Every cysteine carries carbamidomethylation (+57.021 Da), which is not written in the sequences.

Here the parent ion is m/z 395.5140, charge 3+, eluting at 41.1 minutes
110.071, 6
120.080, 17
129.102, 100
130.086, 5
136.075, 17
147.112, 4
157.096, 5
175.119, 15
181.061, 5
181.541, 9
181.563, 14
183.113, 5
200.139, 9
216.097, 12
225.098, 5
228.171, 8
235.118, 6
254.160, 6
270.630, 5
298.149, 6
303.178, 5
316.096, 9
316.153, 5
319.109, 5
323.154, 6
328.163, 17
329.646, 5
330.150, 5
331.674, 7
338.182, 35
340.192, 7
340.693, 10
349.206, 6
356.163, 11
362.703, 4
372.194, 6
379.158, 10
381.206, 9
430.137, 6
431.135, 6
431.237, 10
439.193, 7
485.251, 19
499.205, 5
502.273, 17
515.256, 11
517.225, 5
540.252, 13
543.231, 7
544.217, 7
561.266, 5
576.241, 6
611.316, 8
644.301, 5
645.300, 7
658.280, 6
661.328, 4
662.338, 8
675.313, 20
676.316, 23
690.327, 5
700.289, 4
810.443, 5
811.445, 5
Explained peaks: y2 (338.18) | y3 (485.25) | imm F (120.08) | imm Y (136.08) | y1 (175.12) | b5 (540.25) | b2 (254.16) | b5 2+ (270.63) | b6 (700.29)
Potential peptides:
* RPDGNCFYR | 98%
Modifications: only the fixed ones | Formula: C50H73N17O15S | Precursor error: +0.8 ppm | Bond coverage: 5 of 8 | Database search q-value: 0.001 | Source protein: Ubiquitin thioesterase OTUB1 (Otub1, Q7TQI3) | Position in protein: 86-94 | Organism: Mus musculus | Precursor neutral mass: 1183.520 Da

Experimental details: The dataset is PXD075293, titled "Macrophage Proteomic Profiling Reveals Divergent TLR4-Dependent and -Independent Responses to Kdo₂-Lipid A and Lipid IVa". Source organism: Mus musculus. The sample: strain: immortalized bone-marrow-derived macrophages (iBMDM); material: cells; genotype: wild type; treatment: Pam3CSK4 priming then transfected Kdo2-lipid A (double stimulation); time: 6 h priming then 24 h transfection. Digestion: trypsin. The spectra come from LTQ Orbitrap Elite, and fragmentation was by HCD.